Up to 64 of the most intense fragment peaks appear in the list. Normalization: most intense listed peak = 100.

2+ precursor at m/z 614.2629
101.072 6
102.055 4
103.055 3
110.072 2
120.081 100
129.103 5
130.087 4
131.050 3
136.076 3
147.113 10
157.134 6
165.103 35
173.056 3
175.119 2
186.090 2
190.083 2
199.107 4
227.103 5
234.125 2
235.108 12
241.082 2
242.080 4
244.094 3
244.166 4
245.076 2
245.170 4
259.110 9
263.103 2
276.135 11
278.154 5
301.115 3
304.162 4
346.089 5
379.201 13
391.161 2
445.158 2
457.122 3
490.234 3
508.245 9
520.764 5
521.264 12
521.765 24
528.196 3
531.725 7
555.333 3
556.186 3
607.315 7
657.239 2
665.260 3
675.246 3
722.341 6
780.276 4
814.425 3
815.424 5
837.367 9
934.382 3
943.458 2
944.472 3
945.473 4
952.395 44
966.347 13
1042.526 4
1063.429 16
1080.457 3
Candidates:
#1 FQDDDVETMK (0.99)
Elemental formula: C51H78N12O21S
Intensity explained: 58%
Residues the ladder does not order: none
Matched peaks:
ion	m/z
Q immonium	101.072
E immonium	102.055
F immonium	120.081
y1-H2O	129.103
y1-NH3	130.087
y1	147.113
int(QD)	244.094
b2-NH3	259.110
b2	276.135
y2	278.154
y5 2+	304.162
int(DDD)	346.089
y3	379.201
b3	391.161
int(DDDV)	445.158
y4-H2O	490.234
y4	508.245
y9-H2O 2+	531.725
y5	607.315
y6	722.341
y7	837.367
y8-H2O	934.382
y8	952.395
y9-NH3	1063.429
y9	1080.457

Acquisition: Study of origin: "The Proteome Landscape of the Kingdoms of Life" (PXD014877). Sample details: organism: Gallus gallus; fraction: high-pH fraction 7. The peptides come from proteins digested with trypsin. These are HCD spectra acquired on Q Exactive.